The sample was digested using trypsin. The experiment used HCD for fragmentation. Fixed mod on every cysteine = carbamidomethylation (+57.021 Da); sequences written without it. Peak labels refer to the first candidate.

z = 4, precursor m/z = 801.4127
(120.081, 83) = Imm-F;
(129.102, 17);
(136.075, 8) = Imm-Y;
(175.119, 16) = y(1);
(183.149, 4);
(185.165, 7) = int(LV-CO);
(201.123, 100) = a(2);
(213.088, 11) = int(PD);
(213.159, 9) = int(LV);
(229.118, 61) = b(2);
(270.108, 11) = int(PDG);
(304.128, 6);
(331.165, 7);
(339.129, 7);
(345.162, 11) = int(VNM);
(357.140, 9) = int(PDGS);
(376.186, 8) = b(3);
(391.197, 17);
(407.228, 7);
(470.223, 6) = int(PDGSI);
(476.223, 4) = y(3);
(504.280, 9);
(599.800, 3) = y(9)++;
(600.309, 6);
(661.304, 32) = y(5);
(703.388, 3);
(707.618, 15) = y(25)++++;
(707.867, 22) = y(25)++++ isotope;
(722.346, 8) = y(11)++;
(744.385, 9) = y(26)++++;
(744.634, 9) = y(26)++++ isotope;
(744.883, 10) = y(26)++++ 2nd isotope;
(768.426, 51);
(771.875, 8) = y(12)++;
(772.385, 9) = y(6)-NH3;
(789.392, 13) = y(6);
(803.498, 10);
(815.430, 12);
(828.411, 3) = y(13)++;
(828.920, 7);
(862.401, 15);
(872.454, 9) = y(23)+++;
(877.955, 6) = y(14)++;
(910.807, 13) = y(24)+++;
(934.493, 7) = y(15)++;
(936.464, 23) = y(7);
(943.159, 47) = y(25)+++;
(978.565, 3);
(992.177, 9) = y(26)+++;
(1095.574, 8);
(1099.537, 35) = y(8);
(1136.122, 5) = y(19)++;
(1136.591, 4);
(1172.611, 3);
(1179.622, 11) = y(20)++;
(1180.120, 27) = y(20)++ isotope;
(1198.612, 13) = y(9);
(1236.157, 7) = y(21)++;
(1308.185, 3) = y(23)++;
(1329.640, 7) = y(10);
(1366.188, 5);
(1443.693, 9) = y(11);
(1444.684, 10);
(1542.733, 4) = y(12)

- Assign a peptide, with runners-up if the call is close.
    DLFPDGSISSSTKLVLVNMVYFKGQWDR (confident, 99%)